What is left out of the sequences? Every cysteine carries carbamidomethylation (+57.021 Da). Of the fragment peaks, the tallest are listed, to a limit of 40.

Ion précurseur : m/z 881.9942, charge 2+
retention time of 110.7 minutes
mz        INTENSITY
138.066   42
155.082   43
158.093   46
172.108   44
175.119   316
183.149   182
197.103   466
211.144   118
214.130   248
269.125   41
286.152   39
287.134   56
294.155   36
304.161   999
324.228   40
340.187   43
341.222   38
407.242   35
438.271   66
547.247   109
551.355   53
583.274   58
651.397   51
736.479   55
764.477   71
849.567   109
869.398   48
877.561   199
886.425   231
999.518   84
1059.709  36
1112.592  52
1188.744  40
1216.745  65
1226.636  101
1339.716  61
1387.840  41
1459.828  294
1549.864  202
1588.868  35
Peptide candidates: {"GRPIINLLPLEQDER": 0.99}
PTMs: none
Calculated mass: 1761.9737 Da
Matched intensity: 94%
Cleavages seen: 9 of 14
Protein match: DNA gyrase subunit A (gyrA, B4EZ29)
Residues: 617-631
Observed mass: 1761.974 Da
Residues the ladder does not order: G1-R2, P3-I4, P9-E11, Q12-D13
Fragment matches:
y1-NH3	158.093
y1	175.119
internal PI-CO	183.149
b2-NH3	197.103
internal PI	211.144
b2	214.130
y2-H2O	286.152
y2-NH3	287.134
b3-NH3	294.155
y2	304.161
internal PII	324.228
internal PLE	340.187
b4-NH3	407.242
internal PIIN	438.271
y4	547.247
internal PIINL	551.355
internal PLEQD	583.274
b6	651.397
a7	736.479
b7	764.477
a8	849.567
y7-NH3	869.398
b8	877.561
y7	886.425
y8	999.518
y9	1112.592
a11	1188.744
b11	1216.745
y10	1226.636
y11	1339.716
b13	1459.828
y13	1549.864
b14	1588.868

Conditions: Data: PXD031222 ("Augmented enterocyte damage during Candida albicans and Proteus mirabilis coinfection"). The study covers Candida albicans and Proteus mirabilis HI4320. Experimental condition: strain: HI4320; medium: KBM cell culture medium; treatment: none (unconditioned medium); time: 5 h. The digestion used trypsin. Recorded on Q Exactive HF.